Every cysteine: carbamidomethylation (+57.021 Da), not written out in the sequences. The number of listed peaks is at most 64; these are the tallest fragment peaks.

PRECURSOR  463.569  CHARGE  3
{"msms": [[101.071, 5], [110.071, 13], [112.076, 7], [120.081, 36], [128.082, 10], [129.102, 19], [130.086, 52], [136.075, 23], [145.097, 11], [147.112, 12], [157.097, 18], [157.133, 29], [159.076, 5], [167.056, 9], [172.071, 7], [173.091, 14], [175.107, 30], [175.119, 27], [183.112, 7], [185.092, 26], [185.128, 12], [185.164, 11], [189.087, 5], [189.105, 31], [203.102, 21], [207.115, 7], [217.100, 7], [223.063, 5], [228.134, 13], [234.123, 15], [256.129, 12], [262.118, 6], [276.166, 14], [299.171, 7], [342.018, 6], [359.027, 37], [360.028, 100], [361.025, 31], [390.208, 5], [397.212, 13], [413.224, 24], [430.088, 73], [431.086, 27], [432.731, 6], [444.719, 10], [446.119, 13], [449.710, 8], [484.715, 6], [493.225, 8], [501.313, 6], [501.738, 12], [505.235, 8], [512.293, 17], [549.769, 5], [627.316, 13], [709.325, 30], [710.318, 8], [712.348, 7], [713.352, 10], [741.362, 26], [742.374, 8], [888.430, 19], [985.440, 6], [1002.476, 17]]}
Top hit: TTALNFNDVHTR, probability 0.99
Calculated monoisotopic mass: 1387.6844 Da
Share of listed intensity explained: 32%
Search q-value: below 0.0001
From protein: Replication factor C subunit 1 (AXG93_4697s1070, A0A176VQ97)
Residues: 708-719
Protein's organism: Marchantia polymorpha
Peak assignments:
imm H: 110.071
imm F: 120.081
a2: 175.107
y1: 175.119
b2-H2O: 185.092
b2: 203.102
y3²⁺: 207.115
b3-H2O: 256.129
y2: 276.166
internal ALN: 299.171
y3: 413.224
y7²⁺: 444.719
y8-NH3²⁺: 493.225
y8²⁺: 501.738
y4: 512.293
y9-NH3²⁺: 549.769
y5: 627.316
y6: 741.362
y7: 888.430
y8-NH3: 985.440
y8: 1002.476

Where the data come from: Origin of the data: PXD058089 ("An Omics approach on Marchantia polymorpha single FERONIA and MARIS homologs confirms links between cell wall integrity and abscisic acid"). Sample source (organism): Marchantia polymorpha. Digestion enzyme: trypsin. Fragment spectra were generated by HCD and measured on Q Exactive Plus.